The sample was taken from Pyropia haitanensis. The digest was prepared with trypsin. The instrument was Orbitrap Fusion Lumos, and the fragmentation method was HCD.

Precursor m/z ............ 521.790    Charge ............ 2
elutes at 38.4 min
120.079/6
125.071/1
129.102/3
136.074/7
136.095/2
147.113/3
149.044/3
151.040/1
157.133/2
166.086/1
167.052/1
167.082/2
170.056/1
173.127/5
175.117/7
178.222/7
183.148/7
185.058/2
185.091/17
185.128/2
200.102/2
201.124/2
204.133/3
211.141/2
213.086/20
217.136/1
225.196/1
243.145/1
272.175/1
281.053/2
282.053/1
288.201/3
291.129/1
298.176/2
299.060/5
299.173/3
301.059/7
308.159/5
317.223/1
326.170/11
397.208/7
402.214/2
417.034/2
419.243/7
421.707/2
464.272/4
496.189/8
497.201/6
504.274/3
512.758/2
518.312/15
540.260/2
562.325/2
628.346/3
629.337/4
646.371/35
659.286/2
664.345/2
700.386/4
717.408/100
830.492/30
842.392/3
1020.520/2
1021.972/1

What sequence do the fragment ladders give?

The 2+ precursor ion, m/z 521.790, has neutral mass 1041.565 Da.

Reading from the C-terminal end, the y series starts at water plus a proton (19.018):
y1 175.117: +156.099 = R
y2 288.201: +113.084 = L/I
y3 419.243: +131.042 = M
y4 518.312: +99.069 = V
y5 646.371: +128.059 = Q
y6 717.408: +71.037 = A
y7 830.492: +113.084 = L/I
How far from the last y ion to MH+? 212.08 = maybe D + P; order not shown

Here is the b series, read from the N-terminus and starting from a proton (1.007):
b2 213.086: +212.079 = maybe D + P; order not shown
b3 326.170: +113.084 = L/I
b4 397.208: +71.038 = A

Reading, N- to C-terminus: <212.079>LAQVMLR (unresolved stretches are given as masses). L stands for leucine or isoleucine, which have the same mass.

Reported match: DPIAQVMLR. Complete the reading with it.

212.079: DP, 212.080 by calculation
Calculated mass 1041.564 Da; observed 1041.565 Da.

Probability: 99%
Peak annotations:
* 157.133 = IA-CO internal
* 175.117 = y1
* 185.091 = a2
* 185.128 = IA internal
* 200.102 = AQ internal
* 213.086 = b2
* 288.201 = y2
* 298.176 = a3
* 299.173 = AQV internal
* 308.159 = b3-H2O
* 326.170 = b3
* 397.208 = b4
* 402.214 = y3-NH3
* 419.243 = y3
* 464.272 = y8²⁺
* 518.312 = y4
* 629.337 = y5-NH3
* 646.371 = y5
* 700.386 = y6-NH3
* 717.408 = y6
* 830.492 = y7